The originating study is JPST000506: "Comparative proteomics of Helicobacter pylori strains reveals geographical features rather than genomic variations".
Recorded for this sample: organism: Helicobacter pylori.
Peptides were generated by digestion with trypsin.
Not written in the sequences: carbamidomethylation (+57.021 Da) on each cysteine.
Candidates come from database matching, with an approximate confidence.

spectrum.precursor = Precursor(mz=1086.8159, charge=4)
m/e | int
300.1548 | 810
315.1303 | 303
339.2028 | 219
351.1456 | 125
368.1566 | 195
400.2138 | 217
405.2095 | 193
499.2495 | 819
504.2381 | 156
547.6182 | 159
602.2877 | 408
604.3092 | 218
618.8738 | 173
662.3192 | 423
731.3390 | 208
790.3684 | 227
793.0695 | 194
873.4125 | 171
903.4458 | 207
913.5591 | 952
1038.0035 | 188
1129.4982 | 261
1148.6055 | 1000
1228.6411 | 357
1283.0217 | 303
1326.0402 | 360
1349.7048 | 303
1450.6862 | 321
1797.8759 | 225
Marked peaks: 913.5591 y8 | 300.1548 b3 +ADI | 499.2495 b6 +AGA | 662.3192 b7 +Y | 790.3684 b8 +Q | 903.4458 b9 +I | 405.2095 int. YQI
Candidates:
1. ADIAGAYQIINQQLLLNEFSHLTYANREEDLGLEGLRR (0.60)
2. something unlisted (0.40)